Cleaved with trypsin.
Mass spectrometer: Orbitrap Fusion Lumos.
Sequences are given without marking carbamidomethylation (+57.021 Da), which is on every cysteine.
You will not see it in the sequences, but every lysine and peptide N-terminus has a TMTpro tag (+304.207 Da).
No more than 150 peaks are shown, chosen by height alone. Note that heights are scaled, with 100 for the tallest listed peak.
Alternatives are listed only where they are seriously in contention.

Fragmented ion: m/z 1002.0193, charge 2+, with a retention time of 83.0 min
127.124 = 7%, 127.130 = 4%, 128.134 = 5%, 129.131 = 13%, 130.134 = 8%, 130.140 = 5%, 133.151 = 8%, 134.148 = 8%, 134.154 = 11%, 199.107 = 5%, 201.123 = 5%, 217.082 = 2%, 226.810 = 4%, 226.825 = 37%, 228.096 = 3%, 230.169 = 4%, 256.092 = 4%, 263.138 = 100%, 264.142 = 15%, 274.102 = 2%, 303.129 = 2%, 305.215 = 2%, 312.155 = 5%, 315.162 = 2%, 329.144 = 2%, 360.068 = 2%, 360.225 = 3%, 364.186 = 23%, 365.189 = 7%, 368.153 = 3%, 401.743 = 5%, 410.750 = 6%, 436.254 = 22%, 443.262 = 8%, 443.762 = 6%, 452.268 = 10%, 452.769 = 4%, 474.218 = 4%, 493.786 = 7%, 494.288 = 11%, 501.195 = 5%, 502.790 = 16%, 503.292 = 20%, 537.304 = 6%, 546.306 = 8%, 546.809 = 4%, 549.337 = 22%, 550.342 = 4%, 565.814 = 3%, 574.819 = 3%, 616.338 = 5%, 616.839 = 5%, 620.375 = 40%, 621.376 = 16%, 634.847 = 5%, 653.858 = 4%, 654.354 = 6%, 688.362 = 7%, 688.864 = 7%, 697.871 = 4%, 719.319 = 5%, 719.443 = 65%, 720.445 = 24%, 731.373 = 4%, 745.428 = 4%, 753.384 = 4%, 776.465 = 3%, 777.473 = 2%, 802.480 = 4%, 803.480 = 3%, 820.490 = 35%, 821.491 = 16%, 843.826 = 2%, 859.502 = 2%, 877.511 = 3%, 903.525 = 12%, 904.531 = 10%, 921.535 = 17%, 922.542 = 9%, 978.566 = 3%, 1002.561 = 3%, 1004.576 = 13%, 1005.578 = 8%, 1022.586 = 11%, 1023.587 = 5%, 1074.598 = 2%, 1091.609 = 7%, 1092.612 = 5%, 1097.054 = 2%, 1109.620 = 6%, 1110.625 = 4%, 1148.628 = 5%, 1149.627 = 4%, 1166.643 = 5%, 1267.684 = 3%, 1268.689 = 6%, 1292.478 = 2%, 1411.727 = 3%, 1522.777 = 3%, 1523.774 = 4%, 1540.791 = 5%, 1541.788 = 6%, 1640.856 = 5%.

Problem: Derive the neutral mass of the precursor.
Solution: 2002.024 Da; that is (m/z − 1.00728) times 2.

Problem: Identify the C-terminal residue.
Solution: Phenylalanine (F).

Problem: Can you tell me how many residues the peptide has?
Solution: Length: 17 residues.

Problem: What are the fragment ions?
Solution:
* 263.138 = y2
* 364.186 = y3
* 436.254 = b1
* 549.337 = b2
* 620.375 = b3
* 719.443 = b4
* 820.490 = b5
* 921.535 = b6
* 1022.586 = b7
* 1109.620 = b8
* 1166.643 = b9
* 1267.684 = b10
* 1411.727 = b12
* 1540.791 = b13
* 802.480 = b5-H2O
* 903.525 = b6-H2O
* 1004.576 = b7-H2O
* 1091.609 = b8-H2O
* 1148.628 = b9-H2O
* 1522.777 = b13-H2O
* 199.107 = internal TP
* 201.123 = internal VT
* 217.082 = internal SE
* 256.092 = internal GSE-H2O
* 274.102 = internal GSE
* 303.129 = internal SGTG
* 305.215 = tag ion
* 127.124 = reporter ion
* 127.130 = reporter ion
* 128.134 = reporter ion
* 129.131 = reporter ion
* 130.134 = reporter ion
* 130.140 = reporter ion
* 133.151 = reporter ion
* 134.148 = reporter ion
* 134.154 = reporter ion
* 264.142 = y2 iso1
* 365.189 = y3 iso1
* 550.342 = b2 iso1
* 621.376 = b3 iso1
* 720.445 = b4 iso1
* 803.480 = b5-H2O iso1
* 821.491 = b5 iso1
* 904.531 = b6-H2O iso1
* 922.542 = b6 iso1
* 1005.578 = b7-H2O iso1
* 1023.587 = b7 iso1
* 1092.612 = b8-H2O iso1
* 1110.625 = b8 iso1
* 1149.627 = b9-H2O iso1
* 1523.774 = b13-H2O iso1
* 1541.788 = b13 iso1

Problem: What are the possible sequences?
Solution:
1. MIAVTTTSGTGSEVTPF (almost certain, 99%)